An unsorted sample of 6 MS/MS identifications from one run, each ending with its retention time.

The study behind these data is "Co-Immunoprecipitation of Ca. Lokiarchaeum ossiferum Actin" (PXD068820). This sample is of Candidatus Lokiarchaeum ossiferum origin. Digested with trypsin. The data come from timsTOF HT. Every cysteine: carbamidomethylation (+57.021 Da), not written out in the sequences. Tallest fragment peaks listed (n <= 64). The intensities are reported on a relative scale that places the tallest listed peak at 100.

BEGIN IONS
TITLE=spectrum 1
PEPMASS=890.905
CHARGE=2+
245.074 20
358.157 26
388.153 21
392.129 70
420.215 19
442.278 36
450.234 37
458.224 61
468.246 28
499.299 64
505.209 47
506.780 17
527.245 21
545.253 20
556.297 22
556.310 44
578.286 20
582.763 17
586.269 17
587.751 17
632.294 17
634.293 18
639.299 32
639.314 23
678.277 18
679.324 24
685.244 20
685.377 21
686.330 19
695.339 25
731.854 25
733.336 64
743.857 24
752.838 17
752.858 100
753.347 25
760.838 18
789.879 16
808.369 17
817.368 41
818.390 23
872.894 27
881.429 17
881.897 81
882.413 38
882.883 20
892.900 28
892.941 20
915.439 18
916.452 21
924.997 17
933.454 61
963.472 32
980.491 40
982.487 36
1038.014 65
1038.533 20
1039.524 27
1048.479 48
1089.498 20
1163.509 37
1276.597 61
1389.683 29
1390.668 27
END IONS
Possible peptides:
- AKEESSTSLDDLLDEE [99%]
Matched peaks: 392.129 y3 | 505.209 y4 | 458.224 b4 | 545.253 b5 | 632.294 b6 | 733.336 b7 | 933.454 b9 | 1048.479 b10 | 1163.509 b11 | 1276.597 b12 | 1389.683 b13 | 695.339 b13 2+ | 752.858 b14 2+ | 817.368 b15 2+ | 527.245 b5-H2O | 915.439 b9-H2O | 686.330 b13-H2O 2+ | 743.857 b14-H2O 2+ | 808.369 b15-H2O 2+ | 881.897 p-H2O 2+ | 245.074 internal-DE
Elution time: 45.7 minutes

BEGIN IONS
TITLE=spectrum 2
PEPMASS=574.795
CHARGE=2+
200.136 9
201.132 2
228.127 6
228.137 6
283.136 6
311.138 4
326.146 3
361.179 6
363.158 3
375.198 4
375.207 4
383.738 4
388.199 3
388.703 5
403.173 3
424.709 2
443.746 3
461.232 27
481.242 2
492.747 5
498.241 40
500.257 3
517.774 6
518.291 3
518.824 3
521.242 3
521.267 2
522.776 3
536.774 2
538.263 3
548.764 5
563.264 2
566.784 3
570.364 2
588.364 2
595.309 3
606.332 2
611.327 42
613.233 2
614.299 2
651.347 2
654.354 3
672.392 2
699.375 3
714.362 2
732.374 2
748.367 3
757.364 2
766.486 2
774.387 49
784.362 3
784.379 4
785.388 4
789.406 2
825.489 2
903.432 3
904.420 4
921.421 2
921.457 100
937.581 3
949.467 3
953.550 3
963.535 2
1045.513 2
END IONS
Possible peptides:
- NIFYIHEGR [99%]
Matched peaks: 361.179 y3 | 498.241 y4 | 611.327 y5 | 774.387 y6 | 921.457 y7 | 461.232 y7 2+ | 517.774 y8 2+ | 228.137 b2 | 375.207 b3 | 538.263 b4 | 651.347 b5 | 757.364 y6-NH3 | 903.432 y7-H2O | 904.420 y7-NH3 | 521.242 b4-NH3 | 200.136 a2 | 311.138 internal-FY
Elution time: 34.0 minutes

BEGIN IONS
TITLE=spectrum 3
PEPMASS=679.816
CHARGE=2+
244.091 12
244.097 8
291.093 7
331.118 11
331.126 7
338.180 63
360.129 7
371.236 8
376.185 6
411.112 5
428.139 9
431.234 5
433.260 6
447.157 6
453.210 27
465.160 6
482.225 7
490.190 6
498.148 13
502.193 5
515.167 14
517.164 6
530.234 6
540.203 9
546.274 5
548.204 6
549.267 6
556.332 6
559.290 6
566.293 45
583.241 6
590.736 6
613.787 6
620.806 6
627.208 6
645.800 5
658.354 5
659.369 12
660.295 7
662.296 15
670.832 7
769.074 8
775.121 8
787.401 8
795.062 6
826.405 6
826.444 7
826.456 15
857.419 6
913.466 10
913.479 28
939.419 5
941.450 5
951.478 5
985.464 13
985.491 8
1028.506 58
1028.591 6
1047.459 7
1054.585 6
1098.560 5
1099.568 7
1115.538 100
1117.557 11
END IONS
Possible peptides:
- DQSDSFLLDYR [99%]
Matched peaks: 338.180 y2 | 453.210 y3 | 566.293 y4 | 826.444 y6 | 913.479 y7 | 1028.506 y8 | 1115.538 y9 | 244.091 b2 | 331.126 b3 | 549.267 y4-NH3 | 613.787 y10-NH3 2+ | 428.139 b4-H2O
Elution time: 47.0 minutes

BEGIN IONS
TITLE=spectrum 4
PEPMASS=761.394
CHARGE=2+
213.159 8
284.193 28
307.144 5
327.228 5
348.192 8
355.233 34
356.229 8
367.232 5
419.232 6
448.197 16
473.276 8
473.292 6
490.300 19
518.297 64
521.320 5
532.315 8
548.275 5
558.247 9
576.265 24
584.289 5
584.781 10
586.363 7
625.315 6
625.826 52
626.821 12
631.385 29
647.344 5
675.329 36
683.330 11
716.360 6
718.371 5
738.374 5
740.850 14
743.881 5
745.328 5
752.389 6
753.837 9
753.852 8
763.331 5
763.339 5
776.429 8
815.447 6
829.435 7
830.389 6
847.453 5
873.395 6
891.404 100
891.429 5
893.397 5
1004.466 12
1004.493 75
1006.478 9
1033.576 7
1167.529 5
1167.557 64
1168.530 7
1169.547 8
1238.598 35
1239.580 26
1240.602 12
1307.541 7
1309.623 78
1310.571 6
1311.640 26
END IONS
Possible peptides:
- VIAAYIESVQDGEK [99%]
Matched peaks: 448.197 y4 | 576.265 y5 | 675.329 y6 | 891.404 y8 | 1004.493 y9 | 1167.557 y10 | 584.289 y10 2+ | 1238.598 y11 | 1309.623 y12 | 213.159 b2 | 284.193 b3 | 355.233 b4 | 518.297 b5 | 631.385 b6 | 847.453 b8 | 558.247 y5-H2O | 745.328 y7-NH3 | 873.395 y8-H2O | 829.435 b8-H2O | 490.300 a5 | 752.389 p-H2O 2+ | 348.192 internal-AYI
Elution time: 40.4 minutes

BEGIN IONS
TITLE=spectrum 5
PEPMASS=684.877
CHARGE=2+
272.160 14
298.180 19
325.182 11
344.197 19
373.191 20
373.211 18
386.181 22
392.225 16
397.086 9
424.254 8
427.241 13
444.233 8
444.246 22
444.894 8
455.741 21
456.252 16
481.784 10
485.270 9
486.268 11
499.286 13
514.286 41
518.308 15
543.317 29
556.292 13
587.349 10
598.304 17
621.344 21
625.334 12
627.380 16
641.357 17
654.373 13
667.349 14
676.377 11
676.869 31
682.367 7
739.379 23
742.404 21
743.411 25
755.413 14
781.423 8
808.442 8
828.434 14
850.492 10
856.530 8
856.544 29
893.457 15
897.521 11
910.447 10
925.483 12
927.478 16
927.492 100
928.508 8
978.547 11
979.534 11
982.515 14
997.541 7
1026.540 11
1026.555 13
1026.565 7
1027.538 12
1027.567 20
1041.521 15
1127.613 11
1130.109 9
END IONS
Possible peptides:
- AGITVGQQAVAPEK [99%]
Matched peaks: 373.211 y3 | 444.246 y4 | 543.317 y5 | 742.404 y7 | 927.492 y9 | 1026.555 y10 | 1127.613 y11 | 499.286 b6 | 755.413 b8 | 910.447 y9-NH3 | 455.741 y9-NH3 2+ | 325.182 b4-H2O | 424.254 b5-H2O | 808.442 b9-H2O | 978.547 b11-H2O | 979.534 b11-NH3 | 676.377 p-NH3 2+ | 272.160 internal-GIT
Elution time: 29.8 minutes

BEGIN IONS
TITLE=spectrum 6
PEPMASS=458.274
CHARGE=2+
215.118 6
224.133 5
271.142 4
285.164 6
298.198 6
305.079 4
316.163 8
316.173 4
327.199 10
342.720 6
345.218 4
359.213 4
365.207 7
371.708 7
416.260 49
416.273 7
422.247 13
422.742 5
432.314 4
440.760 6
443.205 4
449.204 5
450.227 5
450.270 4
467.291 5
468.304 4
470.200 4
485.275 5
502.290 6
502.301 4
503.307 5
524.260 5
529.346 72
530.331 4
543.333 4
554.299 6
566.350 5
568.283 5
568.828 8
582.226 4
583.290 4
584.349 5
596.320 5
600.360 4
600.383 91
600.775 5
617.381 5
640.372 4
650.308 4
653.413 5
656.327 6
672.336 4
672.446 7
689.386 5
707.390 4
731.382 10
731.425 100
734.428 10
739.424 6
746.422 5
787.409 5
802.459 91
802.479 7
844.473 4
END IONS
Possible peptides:
- IAMAIALGR [99%]
Matched peaks: 416.260 y4 | 529.346 y5 | 600.383 y6 | 731.425 y7 | 802.459 y8 | 316.173 b3 | 215.118 y2-NH3
Elution time: 42.5 minutes